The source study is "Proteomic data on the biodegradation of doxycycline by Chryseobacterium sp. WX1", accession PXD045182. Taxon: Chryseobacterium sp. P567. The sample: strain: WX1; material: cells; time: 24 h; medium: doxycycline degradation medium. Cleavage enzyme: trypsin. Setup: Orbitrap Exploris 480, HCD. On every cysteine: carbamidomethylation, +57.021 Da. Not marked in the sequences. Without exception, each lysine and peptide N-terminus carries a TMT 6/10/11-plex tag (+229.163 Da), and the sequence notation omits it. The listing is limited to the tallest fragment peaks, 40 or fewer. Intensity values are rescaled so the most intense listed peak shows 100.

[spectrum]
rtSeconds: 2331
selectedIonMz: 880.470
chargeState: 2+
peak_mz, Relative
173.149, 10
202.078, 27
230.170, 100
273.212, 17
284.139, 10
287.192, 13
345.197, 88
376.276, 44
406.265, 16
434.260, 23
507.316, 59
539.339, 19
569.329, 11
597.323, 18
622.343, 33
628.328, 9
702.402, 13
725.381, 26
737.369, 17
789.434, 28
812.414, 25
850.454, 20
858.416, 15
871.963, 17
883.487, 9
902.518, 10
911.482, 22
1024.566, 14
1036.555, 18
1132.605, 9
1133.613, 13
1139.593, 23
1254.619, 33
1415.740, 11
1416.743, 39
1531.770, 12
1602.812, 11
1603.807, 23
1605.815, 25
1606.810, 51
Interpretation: DPWTEISYYK - very high, 99%
Mods: only the fixed ones; Elemental formula: C78[13C]8H124N14[15N]2O23; Theoretical neutral mass: 1758.9234 Da; Bonds covered: 7 of 9; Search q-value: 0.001; Stretches of unproven order: P2-W3, T4-E5
Interpreted peaks:
230.170 intact tag
345.197 b(1)
376.276 y(1)
539.339 y(2)
628.328 b(3)
702.402 y(3)
789.434 y(4)
858.416 b(5)
871.963 precursor-NH3(2+)
902.518 y(5)
1132.605 y(7)
1415.740 y(9)